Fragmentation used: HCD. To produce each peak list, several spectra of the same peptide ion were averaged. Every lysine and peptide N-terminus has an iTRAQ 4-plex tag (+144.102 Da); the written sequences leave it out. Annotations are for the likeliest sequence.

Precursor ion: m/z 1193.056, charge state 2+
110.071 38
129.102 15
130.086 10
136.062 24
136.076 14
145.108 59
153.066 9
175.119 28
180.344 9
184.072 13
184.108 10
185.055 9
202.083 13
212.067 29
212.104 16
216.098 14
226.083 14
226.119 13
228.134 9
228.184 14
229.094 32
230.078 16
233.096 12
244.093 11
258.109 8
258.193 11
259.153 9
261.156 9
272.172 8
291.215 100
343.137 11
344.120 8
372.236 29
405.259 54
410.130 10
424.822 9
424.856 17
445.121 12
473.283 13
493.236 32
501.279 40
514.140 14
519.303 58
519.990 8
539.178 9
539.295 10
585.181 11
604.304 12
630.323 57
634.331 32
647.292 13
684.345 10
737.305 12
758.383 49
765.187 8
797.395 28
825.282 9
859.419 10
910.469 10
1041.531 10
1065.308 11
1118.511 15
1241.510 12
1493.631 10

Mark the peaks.
291.215  y1
145.108  whole tag
519.303  y3
630.323  b4
405.259  y2
758.383  b5
501.279  b3
634.331  y4
229.094  int NN
372.236  b2
797.395  y5
230.078  int ND
1118.511  b9
216.098  int NE-CO
226.083  int NE-H2O
136.076  Y immonium
202.083  int ND-CO
473.283  a3
258.193  b1
244.093  int NE
910.469  y6
258.109  int EQ
344.120  int DNN

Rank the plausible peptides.
LNEEQTSGDQNDLYDNNK
Confidence in the match: 0.99

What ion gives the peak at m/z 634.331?
Assignment for m/z 634.331: y4, i.e. the last 4 residues (DNNK), charge 1+.

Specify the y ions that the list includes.
y1, y2, y3, y4, y5 and y6.

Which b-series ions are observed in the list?
b1, b2, b3, b4, b5 and b9.